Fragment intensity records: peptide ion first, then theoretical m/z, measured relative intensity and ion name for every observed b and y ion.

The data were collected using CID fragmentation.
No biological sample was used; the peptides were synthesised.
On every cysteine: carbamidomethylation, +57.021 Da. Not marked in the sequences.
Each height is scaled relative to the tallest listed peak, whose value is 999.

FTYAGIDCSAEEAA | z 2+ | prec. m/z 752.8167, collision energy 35
249.123 6 b2
290.135 16 y3
412.187 31 b3
419.177 20 y4
483.224 53 b4
490.214 16 y5
540.245 23 b5
577.246 52 y6
653.329 999 b6
737.277 69 y7
768.356 59 b7
852.304 835 y8
928.387 59 b8
965.388 28 y9
1015.419 40 b9
1022.410 85 y10
1086.456 70 b10
1093.447 89 y11
1215.499 86 b11
1256.510 4 y12
1344.541 161 b12
1415.578 1 b13

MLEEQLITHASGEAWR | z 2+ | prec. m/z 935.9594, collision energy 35
361.198 25 y2
374.174 24 b3
432.235 79 y3
457.217 11 y8(2+)
503.217 32 b4
507.741 12 y9(2+)
548.279 3 b9(2+)
561.278 22 y4
564.283 5 y10(2+)
618.299 113 y5
627.313 13 b11(2+)
631.276 66 b5
684.855 36 y12(2+)
705.331 300 y6
720.345 15 b13(2+)
744.360 152 b6
755.864 10 b14(2+)
776.369 438 y7
813.897 152 y14(2+)
857.444 117 b7
870.439 72 y15(2+)
913.427 535 y8
958.491 34 b8
1014.475 999 y9
1095.550 131 b9
1127.559 486 y10
1166.587 203 b10
1240.643 225 y11
1253.620 90 b11
1310.641 15 b12
1368.702 85 y12
1439.683 136 b13
1497.745 22 y13
1510.721 55 b14
1626.787 7 y14
1696.800 51 b15
1739.871 2 y15

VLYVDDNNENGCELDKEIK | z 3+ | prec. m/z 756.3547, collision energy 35
213.160 3 b2
259.171 1 y4(2+)
260.197 7 y2
373.226 1 y6(2+)
376.223 42 b3
389.239 1 y3
437.748 1 y7(2+)
475.292 13 b4
517.334 8 y4
517.763 8 y8(2+)
546.274 3 y9(2+)
590.318 9 b5
603.295 6 y10(2+)
632.361 2 y5
667.816 4 y11(2+)
705.345 4 b6
724.838 17 y12(2+)
745.445 6 y6
781.859 25 y13(2+)
819.388 1 b7
839.373 56 y14(2+)
874.488 2 y7
896.886 350 y15(2+)
933.431 1 b8
946.421 301 y16(2+)
1004.434 11 b17(2+)
1027.952 999 y17(2+)
1034.519 1 y8
1062.474 2 b9
1084.494 38 y18(2+)
1091.540 1 y9
1176.517 1 b10
1205.583 1 y10
1233.538 1 b11
1334.626 1 y11
1393.569 1 b12
1562.712 1 y13
1635.696 1 b14
1750.722 1 b15

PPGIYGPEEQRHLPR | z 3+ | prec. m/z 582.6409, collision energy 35
175.119 18 y1
193.132 1 y3(2+)
195.113 20 b2
252.134 23 b3
272.172 37 y2
339.712 8 y5(2+)
365.218 63 b4
385.256 30 y3
403.741 592 y6(2+)
468.262 171 y7(2+)
522.315 85 y4
528.282 156 b5
532.783 27 y8(2+)
585.303 6 b6
609.821 433 y10(2+)
612.804 56 b11(2+)
678.416 11 y5
681.333 38 b12(2+)
682.356 33 b7
691.352 686 y11(2+)
737.875 48 b13(2+)
747.894 210 y12(2+)
776.405 674 y13(2+)
786.402 47 b14(2+)
806.474 20 y6
811.398 79 b8
824.931 999 y14(2+)
935.517 24 y7
940.441 142 b9
1064.560 2 y8
1068.500 6 b10
1224.601 3 b11

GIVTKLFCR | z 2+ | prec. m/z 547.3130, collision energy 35
171.113 55 b2
175.119 25 y1
250.166 1 b5(2+)
270.181 94 b3
298.155 2 y4(2+)
335.150 88 y2
362.202 82 y5(2+)
371.229 171 b4
380.242 4 b7(2+)
412.726 404 y6(2+)
460.257 4 b8(2+)
462.260 765 y7(2+)
482.218 470 y3
499.324 43 b5
518.802 330 y8(2+)
595.302 999 y4
612.408 166 b6
723.397 418 y5
759.476 42 b7
824.445 559 y6
919.507 38 b8
923.513 155 y7
1036.597 1 y8

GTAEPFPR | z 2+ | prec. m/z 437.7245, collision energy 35
159.076 42 b2
175.119 7 y1
230.114 22 b3
258.650 58 y4(2+)
272.172 44 y2
323.171 24 y5(2+)
359.156 642 b4
409.214 13 y7(2+)
419.240 33 y3
456.209 8 b5
516.293 999 y4
603.277 38 b6
645.336 95 y5
700.330 7 b7
716.373 159 y6

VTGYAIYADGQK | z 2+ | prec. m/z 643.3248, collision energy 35
201.123 68 b2
258.145 21 b3
275.171 6 y2
332.193 94 y3
341.164 1 y6(2+)
421.208 114 b4
433.224 7 y8(2+)
447.220 226 y4
492.245 204 b5
514.756 15 y9(2+)
518.257 309 y5
543.267 92 y10(2+)
593.791 181 y11(2+)
605.329 449 b6
681.320 999 y6
768.393 137 b7
794.404 652 y7
839.430 103 b8
865.441 758 y8
954.457 83 b9
1011.478 16 b10
1028.505 81 y9
1085.526 571 y10
1139.537 67 b11
1186.574 46 y11

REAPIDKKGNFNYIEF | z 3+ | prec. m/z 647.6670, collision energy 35
227.624 6 b4(2+)
284.166 4 b5(2+)
286.151 8 b2
295.129 31 y2
341.680 7 b6(2+)
357.188 39 b3
408.213 10 y3
454.241 23 b4
469.775 29 b8(2+)
498.285 14 b9(2+)
555.307 89 b10(2+)
566.277 15 y9(2+)
567.325 53 b5
628.841 94 b11(2+)
630.325 214 y10(2+)
682.352 173 b6
685.862 85 b12(2+)
687.838 3 y11(2+)
744.380 8 y12(2+)
767.394 228 b13(2+)
792.906 11 y13(2+)
810.447 48 b7
823.936 999 b14(2+)
828.425 4 y14(2+)
832.388 64 y6
888.457 458 b15(2+)
892.946 1 y15(2+)
938.542 6 b8
946.430 2 y7
995.563 2 b9
1003.452 7 y8
1109.606 1 b10
1131.547 5 y9
1256.675 1 b11
1370.718 1 b12
1374.669 1 y11

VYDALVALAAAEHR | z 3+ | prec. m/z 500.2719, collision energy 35
156.593 1 y2(2+)
175.119 2 y1
256.632 1 y4(2+)
263.139 61 b2
292.151 1 y5(2+)
312.178 4 y2
327.670 2 y6(2+)
378.166 19 b3
384.212 3 y7(2+)
419.730 9 y8(2+)
441.220 6 y3
449.203 5 b4
469.264 29 y9(2+)
512.258 7 y4
525.806 34 y10(2+)
561.325 45 y11(2+)
562.287 36 b5
583.295 12 y5
618.838 999 y12(2+)
654.332 10 y6
661.356 2 b6
700.370 255 y13(2+)
732.393 3 b7
767.416 4 y7
838.453 4 y8
845.477 2 b8
916.514 1 b9
937.521 1 y9
987.551 1 b10
1058.588 1 b11
1187.631 1 b12

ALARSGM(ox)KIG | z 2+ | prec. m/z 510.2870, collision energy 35
185.128 29 b2
189.123 44 y2
256.166 5 b3
261.141 1 y5(2+)
278.664 1 b6(2+)
317.218 22 y3
352.181 45 b7(2+)
382.708 5 y7(2+)
412.267 28 b4
416.229 128 b8(2+)
418.226 24 y8(2+)
464.254 149 y4
472.771 999 b9(2+)
474.768 27 y9(2+)
499.299 23 b5
521.275 5 y5
556.320 15 b6
608.307 11 y6
703.356 139 b7
764.408 9 y7
831.451 174 b8
835.445 33 y8
948.530 1 y9

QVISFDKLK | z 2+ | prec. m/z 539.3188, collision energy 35
228.134 224 b2
252.163 14 y4(2+)
260.197 71 y2
325.697 93 y5(2+)
341.218 124 b3
369.213 53 y6(2+)
388.292 323 y3
425.755 189 y7(2+)
428.250 441 b4
466.266 138 b8(2+)
475.289 284 y8(2+)
503.319 186 y4
575.319 32 b5
650.387 572 y5
690.346 227 b6
737.419 558 y6
818.441 63 b7
850.503 999 y7
931.525 194 b8
949.572 192 y8

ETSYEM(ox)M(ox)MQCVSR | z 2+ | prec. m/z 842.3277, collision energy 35
262.151 372 y2
318.130 16 b3
361.219 205 y3
464.196 30 y7(2+)
481.193 31 b4
521.250 999 y4
537.714 95 y8(2+)
602.235 151 y9(2+)
610.235 59 b5
649.309 576 y5
683.767 402 y10(2+)
727.283 762 y11(2+)
757.271 60 b6
777.806 32 y12(2+)
780.349 446 y6
904.306 38 b7
927.385 403 y7
1035.347 81 b8
1074.420 568 y8
1163.405 131 b9
1203.463 335 y9
1323.436 48 b10
1366.526 42 y10
1422.504 143 b11
1453.558 25 y11
1509.536 75 b12